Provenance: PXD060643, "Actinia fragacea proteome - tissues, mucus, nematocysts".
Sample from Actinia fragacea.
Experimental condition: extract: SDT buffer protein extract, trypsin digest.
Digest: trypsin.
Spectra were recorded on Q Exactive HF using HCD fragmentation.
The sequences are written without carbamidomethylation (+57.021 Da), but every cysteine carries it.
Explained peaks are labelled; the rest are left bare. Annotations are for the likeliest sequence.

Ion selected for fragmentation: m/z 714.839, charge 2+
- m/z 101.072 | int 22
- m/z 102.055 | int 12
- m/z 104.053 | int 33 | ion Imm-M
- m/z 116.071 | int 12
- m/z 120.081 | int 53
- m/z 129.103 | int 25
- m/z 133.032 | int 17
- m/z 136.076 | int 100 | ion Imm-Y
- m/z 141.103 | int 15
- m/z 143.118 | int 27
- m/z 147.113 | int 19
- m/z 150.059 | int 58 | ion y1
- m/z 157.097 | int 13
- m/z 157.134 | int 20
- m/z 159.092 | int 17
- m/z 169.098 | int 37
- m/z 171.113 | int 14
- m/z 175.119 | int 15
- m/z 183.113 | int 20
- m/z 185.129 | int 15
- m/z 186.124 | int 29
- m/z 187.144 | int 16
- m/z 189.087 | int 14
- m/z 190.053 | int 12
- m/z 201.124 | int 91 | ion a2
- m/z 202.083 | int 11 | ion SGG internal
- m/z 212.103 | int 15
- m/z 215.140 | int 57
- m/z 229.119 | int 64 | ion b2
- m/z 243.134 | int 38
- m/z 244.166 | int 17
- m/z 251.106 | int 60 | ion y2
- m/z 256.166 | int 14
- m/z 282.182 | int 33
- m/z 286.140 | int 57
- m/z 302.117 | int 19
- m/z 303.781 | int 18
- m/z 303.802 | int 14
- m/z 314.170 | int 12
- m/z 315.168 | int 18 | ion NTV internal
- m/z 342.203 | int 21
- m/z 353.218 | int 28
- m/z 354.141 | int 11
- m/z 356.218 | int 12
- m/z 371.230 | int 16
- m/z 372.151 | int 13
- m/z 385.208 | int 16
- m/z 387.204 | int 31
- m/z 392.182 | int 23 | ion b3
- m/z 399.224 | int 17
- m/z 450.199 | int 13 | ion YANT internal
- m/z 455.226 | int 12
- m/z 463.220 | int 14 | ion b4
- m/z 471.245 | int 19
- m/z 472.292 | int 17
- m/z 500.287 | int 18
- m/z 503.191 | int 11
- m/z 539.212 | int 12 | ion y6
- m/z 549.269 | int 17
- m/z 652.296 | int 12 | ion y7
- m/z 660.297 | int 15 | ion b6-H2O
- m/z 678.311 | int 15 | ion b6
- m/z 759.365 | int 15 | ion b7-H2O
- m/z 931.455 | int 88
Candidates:
* DLYANTVLSGGSTM (confidence 0.99)
Monoisotopic mass: 1427.6602 Da; Matched intensity: 34%; Bonds covered: 8 of 13; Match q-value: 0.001; Cleavage: one end was not made by the enzyme; Order taken from the database: D1-L2, N5-T6, S9-S12